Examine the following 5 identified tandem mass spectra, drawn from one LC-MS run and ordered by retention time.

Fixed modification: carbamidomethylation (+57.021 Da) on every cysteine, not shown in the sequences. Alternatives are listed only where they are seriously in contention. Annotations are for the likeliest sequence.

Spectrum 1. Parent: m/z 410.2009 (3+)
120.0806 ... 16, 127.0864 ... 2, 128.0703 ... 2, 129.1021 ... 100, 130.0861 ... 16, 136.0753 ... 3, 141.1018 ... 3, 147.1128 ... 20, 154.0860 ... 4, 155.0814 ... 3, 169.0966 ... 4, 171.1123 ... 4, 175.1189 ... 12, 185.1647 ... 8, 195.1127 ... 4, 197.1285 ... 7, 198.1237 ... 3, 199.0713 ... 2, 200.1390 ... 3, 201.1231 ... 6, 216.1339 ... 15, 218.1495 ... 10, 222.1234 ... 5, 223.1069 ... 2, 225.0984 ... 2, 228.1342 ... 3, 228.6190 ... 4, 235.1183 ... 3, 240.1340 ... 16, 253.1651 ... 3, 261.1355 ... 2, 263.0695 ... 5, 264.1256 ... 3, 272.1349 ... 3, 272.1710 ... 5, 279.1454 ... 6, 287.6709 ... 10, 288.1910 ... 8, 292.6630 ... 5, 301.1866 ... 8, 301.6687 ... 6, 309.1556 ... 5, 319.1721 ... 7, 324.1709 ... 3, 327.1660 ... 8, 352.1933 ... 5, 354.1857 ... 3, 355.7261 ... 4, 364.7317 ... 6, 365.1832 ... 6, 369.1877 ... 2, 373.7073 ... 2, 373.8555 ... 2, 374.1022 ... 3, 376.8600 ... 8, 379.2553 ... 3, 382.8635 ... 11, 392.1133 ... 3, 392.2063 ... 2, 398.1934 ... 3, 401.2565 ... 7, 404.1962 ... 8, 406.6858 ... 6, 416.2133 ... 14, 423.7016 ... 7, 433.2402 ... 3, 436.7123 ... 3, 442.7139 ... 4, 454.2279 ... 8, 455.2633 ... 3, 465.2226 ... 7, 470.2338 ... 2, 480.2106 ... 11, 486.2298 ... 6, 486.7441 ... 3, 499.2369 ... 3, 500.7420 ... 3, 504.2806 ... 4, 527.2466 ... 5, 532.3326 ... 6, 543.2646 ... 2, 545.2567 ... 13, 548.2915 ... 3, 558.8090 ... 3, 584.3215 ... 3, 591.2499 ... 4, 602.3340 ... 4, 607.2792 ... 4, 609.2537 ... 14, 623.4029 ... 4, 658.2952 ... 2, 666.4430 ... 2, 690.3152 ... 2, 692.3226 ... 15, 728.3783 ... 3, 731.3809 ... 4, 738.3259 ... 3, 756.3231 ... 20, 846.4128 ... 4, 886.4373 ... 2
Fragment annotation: 147.11 = y1 +K | 218.15 = y2 +A | 365.18 = y3 +M(+15.99) | 480.21 = y4 +D | 609.25 = y5 +E | 756.32 = y6 +F | 442.71 = y7^2+ +K | 486.23 = y8^2+ +S | 129.10 = y1-18 | 130.09 = y1-17 | 200.14 = y2-18 | 201.12 = y2-17 | 301.19 = y3-64 | 416.21 = y4-64 | 545.26 = y5-64 | 591.25 = y5-18 | 692.32 = y6-64 | 454.23 = y8-64^2+ | 240.13 = b2-18 | 327.17 = b3-18 | 455.26 = b4-18 | 228.13 = b4-18^2+ | 602.33 = b5-18 | 301.67 = b5-18^2+ | 423.70 = b7-18^2+ | 404.20 = precursor-18^3+ | 374.10 = internal EDM(+15.99)-18 | 392.11 = internal EDM(+15.99) | 120.08 = imm. F
Candidates, best first:
1. EKSKFEDM(+15.99)AK [99%]
Formula: C52H85N13O19S
Precursor mass error: +0.3 ppm
Explained intensity: 54%
Cleavages seen: 8 of 9
Protein's organism: Homo sapiens
Precursor neutral mass: 1227.581 Da

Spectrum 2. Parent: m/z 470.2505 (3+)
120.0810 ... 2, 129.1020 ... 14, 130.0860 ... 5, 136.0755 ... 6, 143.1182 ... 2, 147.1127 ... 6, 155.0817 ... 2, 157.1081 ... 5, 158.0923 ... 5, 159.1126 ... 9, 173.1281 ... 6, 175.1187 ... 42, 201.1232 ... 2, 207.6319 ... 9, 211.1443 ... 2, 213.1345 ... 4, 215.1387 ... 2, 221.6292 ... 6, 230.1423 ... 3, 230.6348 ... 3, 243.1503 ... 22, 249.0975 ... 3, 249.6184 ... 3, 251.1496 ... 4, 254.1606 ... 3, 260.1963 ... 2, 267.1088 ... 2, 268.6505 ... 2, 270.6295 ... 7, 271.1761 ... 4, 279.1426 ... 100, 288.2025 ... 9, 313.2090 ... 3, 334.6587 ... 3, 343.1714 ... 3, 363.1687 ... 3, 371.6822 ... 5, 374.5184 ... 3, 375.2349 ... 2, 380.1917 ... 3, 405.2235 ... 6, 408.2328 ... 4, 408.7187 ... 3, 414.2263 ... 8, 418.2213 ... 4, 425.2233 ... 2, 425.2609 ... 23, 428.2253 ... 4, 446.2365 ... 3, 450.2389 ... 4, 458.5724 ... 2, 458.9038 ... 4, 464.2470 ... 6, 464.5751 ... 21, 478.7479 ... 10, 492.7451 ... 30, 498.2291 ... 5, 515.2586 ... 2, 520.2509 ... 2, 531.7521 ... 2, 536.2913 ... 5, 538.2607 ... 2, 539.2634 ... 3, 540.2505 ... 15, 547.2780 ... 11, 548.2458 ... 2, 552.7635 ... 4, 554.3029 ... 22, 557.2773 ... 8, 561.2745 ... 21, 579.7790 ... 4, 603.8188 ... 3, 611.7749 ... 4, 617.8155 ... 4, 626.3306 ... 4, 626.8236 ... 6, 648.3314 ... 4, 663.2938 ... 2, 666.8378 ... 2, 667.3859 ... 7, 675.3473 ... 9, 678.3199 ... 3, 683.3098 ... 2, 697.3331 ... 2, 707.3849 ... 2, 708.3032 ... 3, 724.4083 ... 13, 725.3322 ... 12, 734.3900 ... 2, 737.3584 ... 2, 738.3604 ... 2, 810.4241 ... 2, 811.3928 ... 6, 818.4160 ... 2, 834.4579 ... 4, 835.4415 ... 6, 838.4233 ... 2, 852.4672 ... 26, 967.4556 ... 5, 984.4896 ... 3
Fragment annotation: 175.12 = y1 +R | 288.20 = y2 +L | 425.26 = y3 +H | 213.13 = y3^2+ | 554.30 = y4 +E | 667.39 = y5 +L | 724.41 = y6 +G | 852.47 = y7 +Q | 626.82 = y10^2+ +RED | 313.21 = b2 +RR | 157.11 = b2^2+ | 221.63 = b3^2+ +E | 557.28 = b4 +D | 279.14 = b4^2+ | 343.17 = b5^2+ +Q | 371.68 = b6^2+ +G | 428.23 = b7^2+ +L | 984.49 = b8 +E | 492.75 = b8^2+ | 561.27 = b9^2+ +H | 617.82 = b10^2+ +L | 158.09 = y1-17 | 271.18 = y2-17 | 408.23 = y3-17 | 536.29 = y4-18 | 268.65 = y4-18^2+ | 707.38 = y6-17 | 834.46 = y7-18 | 835.44 = y7-17 | 418.22 = y7-17^2+ | 425.22 = b3-17 | 539.26 = b4-18 | 540.25 = b4-17 | 270.63 = b4-17^2+ | 334.66 = b5-17^2+ | 725.33 = b6-17 | 363.17 = b6-17^2+ | 967.46 = b8-17 | 552.76 = b9-17^2+ | 464.25 = precursor-18^3+ | 464.58 = precursor-17^3+ | 249.10 = internal EH-18 | 251.15 = internal HL | 267.11 = internal EH | 380.19 = internal LEH
Candidates, best first:
1. RREDQGLEHLR [99%]
Formula: C57H97N23O19
Precursor mass error: -2.4 ppm
Explained intensity: 67%
Cleavages seen: 10 of 10
Protein's organism: Homo sapiens
Precursor neutral mass: 1407.730 Da

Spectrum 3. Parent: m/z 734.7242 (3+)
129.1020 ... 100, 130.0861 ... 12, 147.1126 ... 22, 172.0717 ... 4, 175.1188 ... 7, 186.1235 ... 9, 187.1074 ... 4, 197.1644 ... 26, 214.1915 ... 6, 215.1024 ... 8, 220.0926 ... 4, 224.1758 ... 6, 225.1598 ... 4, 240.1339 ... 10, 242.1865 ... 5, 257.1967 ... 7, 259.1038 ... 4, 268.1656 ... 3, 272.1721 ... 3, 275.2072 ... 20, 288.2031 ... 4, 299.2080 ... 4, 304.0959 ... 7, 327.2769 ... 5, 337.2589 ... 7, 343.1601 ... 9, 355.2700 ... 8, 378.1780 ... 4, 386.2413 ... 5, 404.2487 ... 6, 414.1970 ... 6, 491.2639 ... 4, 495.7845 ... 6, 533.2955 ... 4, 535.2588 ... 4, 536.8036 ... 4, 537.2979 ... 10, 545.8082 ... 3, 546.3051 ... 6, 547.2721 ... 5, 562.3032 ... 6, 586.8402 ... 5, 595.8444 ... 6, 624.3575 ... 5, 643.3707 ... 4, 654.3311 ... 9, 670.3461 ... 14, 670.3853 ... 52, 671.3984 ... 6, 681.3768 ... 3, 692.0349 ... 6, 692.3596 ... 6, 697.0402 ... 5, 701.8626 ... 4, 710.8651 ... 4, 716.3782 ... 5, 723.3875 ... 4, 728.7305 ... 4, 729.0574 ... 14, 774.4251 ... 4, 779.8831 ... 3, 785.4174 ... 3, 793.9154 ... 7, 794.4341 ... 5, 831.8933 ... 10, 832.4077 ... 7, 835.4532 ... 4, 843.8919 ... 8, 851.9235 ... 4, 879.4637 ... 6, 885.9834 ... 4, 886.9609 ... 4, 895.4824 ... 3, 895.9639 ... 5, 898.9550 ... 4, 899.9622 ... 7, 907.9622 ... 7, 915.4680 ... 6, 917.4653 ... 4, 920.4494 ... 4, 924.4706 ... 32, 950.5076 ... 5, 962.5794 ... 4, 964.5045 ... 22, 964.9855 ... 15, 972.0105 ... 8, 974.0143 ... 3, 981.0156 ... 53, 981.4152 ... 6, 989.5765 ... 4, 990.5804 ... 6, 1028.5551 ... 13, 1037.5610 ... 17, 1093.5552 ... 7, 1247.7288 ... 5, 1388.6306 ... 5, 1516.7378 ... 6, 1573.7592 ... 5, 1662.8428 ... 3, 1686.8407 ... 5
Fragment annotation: 147.11 = y1 +K | 275.21 = y2 +K | 404.25 = y3 +E | 533.30 = y4 +E | 831.89 = y13^2+ | 654.33 = y16^3+ +LGK | 242.19 = b2 +KI | 355.27 = b3 +L | 899.96 = b15^2+ | 129.10 = y1-18 | 130.09 = y1-17 | 257.20 = y2-18 | 386.24 = y3-18 | 224.18 = b2-18 | 225.16 = b2-17 | 337.26 = b3-18 | 895.48 = b8-17 | 214.19 = a2 | 327.28 = a3 | 299.21 = internal LGK
Candidates, best first:
1. KILGKNEETLREEEEEKK [90%]
Formula: C93H160N26O35
Precursor mass error: -1.4 ppm
Explained intensity: 29%
Cleavages seen: 7 of 17
Protein's organism: Homo sapiens
Precursor neutral mass: 2201.151 Da

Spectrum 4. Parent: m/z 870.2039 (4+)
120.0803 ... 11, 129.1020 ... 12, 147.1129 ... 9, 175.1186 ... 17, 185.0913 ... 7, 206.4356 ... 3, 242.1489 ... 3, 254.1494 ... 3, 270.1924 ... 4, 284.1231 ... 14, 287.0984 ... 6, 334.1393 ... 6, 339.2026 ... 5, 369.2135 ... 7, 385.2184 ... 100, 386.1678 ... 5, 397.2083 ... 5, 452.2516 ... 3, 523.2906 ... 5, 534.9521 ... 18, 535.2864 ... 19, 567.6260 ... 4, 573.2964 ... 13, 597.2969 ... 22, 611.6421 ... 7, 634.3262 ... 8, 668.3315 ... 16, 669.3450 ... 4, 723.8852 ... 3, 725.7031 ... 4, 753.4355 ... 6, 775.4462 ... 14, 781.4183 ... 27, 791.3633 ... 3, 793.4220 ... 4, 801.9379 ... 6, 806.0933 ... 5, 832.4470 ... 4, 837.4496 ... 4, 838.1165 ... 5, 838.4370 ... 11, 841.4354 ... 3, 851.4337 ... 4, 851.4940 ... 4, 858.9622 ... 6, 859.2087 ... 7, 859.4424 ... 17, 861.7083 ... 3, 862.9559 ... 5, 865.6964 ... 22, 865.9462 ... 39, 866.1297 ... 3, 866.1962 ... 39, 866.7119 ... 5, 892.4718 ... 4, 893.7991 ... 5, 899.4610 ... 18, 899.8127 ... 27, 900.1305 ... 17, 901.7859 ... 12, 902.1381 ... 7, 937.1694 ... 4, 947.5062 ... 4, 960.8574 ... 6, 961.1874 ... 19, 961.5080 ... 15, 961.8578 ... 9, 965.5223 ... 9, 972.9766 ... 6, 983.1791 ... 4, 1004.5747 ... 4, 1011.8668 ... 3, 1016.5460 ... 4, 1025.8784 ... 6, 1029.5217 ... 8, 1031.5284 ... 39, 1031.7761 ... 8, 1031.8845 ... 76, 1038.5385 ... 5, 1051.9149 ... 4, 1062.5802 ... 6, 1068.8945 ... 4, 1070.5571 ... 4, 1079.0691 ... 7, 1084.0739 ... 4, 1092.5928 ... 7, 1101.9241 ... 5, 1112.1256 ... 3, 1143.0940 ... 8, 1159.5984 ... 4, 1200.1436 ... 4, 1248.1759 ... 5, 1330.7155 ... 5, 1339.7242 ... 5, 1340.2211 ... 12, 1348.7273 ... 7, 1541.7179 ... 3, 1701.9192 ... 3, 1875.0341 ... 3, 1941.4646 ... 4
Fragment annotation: 175.12 = y1 +R | 775.45 = y7 | 723.89 = y13^2+ | 801.94 = y14^2+ +R | 534.95 = y14^3+ | 859.44 = y15^2+ +D | 573.30 = y15^3+ | 611.64 = y16^3+ +D | 899.46 = y24^3+ | 937.17 = y25^3+ +I | 1031.53 = y28^3+ +PDA | 270.19 = b2 +RL | 385.22 = b3 +D | 597.30 = b5 +PD | 668.33 = b6 +A | 781.42 = b7 +I | 793.42 = y14-17^2+ | 972.98 = y17-17^2+ | 947.51 = b9-18 | 865.70 = precursor-17^4+ | 1159.60 = precursor^3+ | 284.12 = internal PDA | 339.20 = internal PIQ | 369.21 = internal AIPS | 397.21 = internal PDAI | 523.29 = internal PSPIQ | 120.08 = imm. F | 535.29 = y14^3+ isotope | 865.95 = precursor-17^4+ isotope | 866.20 = precursor-17^4+ 2nd isotope
Candidates, best first:
1. RLDPDAIPSPIQVIEDDRNNRGTEPFVTGVR with an M+1 precursor [90%]
Formula: C149H242N46O50
Explained intensity: 50%
Cleavages seen: 11 of 30
Protein's organism: Homo sapiens
Precursor neutral mass: 3476.786 Da (M+1 peak)

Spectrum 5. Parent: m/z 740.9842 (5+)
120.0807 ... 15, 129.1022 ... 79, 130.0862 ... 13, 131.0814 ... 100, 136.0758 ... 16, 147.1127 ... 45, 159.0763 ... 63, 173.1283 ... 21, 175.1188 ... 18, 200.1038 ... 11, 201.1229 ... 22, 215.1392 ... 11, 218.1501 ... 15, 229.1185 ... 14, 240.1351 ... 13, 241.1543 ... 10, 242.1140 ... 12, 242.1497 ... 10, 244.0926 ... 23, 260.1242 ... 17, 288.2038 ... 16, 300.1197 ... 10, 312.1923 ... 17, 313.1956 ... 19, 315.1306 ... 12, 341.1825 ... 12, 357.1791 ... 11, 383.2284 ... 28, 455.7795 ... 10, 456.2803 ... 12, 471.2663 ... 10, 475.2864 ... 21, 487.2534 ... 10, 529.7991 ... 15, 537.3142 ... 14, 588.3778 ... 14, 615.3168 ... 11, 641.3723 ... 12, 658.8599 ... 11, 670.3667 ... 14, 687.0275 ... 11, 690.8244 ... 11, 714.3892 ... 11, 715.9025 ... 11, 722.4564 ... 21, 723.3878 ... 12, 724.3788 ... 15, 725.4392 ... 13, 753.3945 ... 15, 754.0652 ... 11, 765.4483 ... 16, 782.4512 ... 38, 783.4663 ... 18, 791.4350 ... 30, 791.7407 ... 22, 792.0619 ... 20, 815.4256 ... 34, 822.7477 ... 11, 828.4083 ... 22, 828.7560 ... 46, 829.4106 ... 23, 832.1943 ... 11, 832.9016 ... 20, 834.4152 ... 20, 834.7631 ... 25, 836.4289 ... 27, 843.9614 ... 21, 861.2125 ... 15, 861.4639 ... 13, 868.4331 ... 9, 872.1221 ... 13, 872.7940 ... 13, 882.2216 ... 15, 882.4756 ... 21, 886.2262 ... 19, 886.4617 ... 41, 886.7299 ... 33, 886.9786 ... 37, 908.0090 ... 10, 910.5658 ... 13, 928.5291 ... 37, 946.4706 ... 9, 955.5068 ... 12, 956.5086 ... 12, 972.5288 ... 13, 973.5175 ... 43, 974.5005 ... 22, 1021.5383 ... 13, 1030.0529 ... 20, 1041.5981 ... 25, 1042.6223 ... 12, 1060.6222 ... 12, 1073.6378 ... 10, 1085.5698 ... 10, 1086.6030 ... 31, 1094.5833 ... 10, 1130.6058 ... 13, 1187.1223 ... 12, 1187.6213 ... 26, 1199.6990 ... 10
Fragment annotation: 147.11 = y1 +K | 218.15 = y2 +A | 475.29 = y5 +SGL | 588.38 = y6 +L | 725.44 = y7 +H | 782.45 = y8 +G | 910.57 = y9 +K | 455.78 = y9^2+ | 1073.64 = y10 +Y | 537.31 = y10^2+ | 658.86 = y12^2+ +NE | 843.96 = y15^2+ +EQL | 908.01 = y16^2+ +K | 972.53 = y17^2+ +E | 1030.05 = y18^2+ +D | 687.03 = y18^3+ | 753.39 = y20^3+ +AQ | 1187.12 = y21^2+ +D | 791.74 = y21^3+ | 834.42 = y22^3+ +Q | 872.12 = y23^3+ +L | 723.39 = y32^5+ | 159.08 = b2 +SA | 260.12 = b3 +T | 973.52 = b9 | 487.25 = b9^2+ | 1086.60 = b10 +L | 1199.70 = b11 +L | 129.10 = y1-18 | 130.09 = y1-17 | 201.12 = y2-17 | 765.45 = y8-17 | 1021.54 = y18-17^2+ | 1085.57 = y19-17^2+ | 242.11 = b3-18 | 341.18 = b4-18 | 955.51 = b9-18 | 131.08 = a2 | 315.13 = internal QDA | 357.18 = internal LQD | 136.08 = imm. Y | 456.28 = y9^2+ isotope | 956.51 = b9-18 isotope | 1187.62 = y21^2+ isotope
Candidates, best first:
1. SATVTRLEDLLQDAQDEKEQLNEYKGHLSGLAK with an M+1 precursor [90%]
Formula: C158H259N45O57
Explained intensity: 48%
Cleavages seen: 21 of 32
Protein's organism: Homo sapiens
Precursor neutral mass: 3699.885 Da (M+1 peak)

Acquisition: Species of origin: Homo sapiens. The sample: clinical group: histologically normal; time: fetal; material: gut; extract: basic reversed-phase peptide fractionation; method: basic reversed-phase fractionation, LTQ Orbitrap Elite; fraction: 23. Protein cleavage by trypsin. How were the ions fragmented? By HCD.